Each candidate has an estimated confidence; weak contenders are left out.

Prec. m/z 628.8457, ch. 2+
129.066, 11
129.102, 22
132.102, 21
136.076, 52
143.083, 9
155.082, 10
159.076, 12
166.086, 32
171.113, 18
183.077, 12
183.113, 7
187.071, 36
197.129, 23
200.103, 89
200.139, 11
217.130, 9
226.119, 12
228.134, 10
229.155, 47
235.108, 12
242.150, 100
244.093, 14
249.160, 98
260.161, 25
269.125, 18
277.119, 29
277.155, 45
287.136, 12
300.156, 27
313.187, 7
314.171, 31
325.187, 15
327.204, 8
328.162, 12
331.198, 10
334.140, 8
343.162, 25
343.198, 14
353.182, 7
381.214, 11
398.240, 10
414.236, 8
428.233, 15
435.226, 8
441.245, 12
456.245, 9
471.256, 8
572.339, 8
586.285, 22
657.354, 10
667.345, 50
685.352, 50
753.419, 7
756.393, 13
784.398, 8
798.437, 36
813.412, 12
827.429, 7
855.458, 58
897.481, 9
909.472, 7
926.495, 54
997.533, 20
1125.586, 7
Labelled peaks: 242.150 [y(2)-H2O], 200.103 [internal-GAA], 855.458 [b(8)], 926.495 [b(9)], 685.352 [b(6)], 667.345 [b(6)-H2O], 798.437 [b(7)], 314.171 [y(3)-NH3], 260.161 [y(2)], 343.162 [internal-VNE], 586.285 [b(5)], 132.102 [y(1)], 997.533 [b(10)], 428.233 [b(8)^2], 325.187 [b(3)-H2O], 343.198 [b(3)], 328.162 [internal-GAAQ], 226.119 [b(2)-H2O], 331.198 [y(3)], 657.354 [a(6)], 456.245 [internal-NEVI], 572.339 [y(6)], 471.256 [internal-KVNE], 909.472 [b(9)-NH3], 1125.586 [b(11)], 313.187 [y(3)-H2O]
Putative peptide: DKVNEVIGAAQL (near certain, 99%)
Modified residues: none
Molecular formula: C54H93N15O19
Calculated mass: 1255.6772 Da
Explained intensity: 50%
Bond coverage: 8 of 11
Protein: Probable serine/threonine-protein phosphatase PP2A regulatory subunit (paa-1, Q09543)
Residues: 391-402
Residues the ladder does not order: D1-V3, N4-E5

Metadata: The sample material stems from Caenorhabditis elegans. The sample: strain: syp-4::ha(ie29); gfp::cosa-1(meIs8); genotype: HA-tagged SYP-4, GFP-tagged COSA-1; material: meiotic nuclei from germline; time: young adult (48 hours after L1); medium: peptone-enriched nematode growth medium with E. coli OP50; treatment: bait: anti-HA antibody (SYP-4::HA); extract: anti-HA immunoprecipitation, in-gel digestion. Peptides were produced with chymotrypsin as the protease.